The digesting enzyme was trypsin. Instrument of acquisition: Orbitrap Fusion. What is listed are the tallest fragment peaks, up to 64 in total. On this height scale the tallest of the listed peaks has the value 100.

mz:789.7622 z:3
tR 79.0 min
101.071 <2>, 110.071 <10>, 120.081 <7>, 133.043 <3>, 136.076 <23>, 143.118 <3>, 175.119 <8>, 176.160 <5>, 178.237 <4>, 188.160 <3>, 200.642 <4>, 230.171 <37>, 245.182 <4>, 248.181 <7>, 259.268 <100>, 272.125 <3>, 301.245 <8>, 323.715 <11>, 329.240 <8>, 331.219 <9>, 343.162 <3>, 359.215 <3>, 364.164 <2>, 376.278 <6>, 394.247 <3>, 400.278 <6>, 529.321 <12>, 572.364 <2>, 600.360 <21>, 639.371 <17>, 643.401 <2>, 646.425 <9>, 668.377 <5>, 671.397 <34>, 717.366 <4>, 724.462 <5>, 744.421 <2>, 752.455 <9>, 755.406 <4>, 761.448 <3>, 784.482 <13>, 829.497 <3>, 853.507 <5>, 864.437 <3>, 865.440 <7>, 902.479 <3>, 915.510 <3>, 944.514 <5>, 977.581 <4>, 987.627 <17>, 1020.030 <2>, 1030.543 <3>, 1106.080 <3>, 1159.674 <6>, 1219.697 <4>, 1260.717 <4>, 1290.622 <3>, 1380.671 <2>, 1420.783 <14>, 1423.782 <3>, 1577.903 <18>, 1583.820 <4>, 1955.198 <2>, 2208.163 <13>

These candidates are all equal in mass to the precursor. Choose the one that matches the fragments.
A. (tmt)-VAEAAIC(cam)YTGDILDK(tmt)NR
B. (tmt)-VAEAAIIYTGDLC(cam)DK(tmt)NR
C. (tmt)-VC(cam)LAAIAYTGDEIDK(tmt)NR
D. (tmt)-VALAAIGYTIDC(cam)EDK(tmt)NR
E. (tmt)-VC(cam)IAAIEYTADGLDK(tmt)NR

Best fit: A

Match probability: 99%
Explained peaks:
133.043: C(cam) immonium
136.076: Y immonium
175.119: y1
230.171: tag ion
272.125: int(AEA)
301.245: a1
323.715: y3++
329.240: b1
343.162: int(AEAA)
400.278: b2
529.321: b3
572.364: a4
600.360: b4
643.401: a5
646.425: y3
671.397: b5
744.421: y4-NH3
761.448: y4
784.482: b6
944.514: b7
987.627: y6
1020.030: y16++
1159.674: y8
1260.717: y9
1380.671: b11
1423.782: y10
1583.820: y11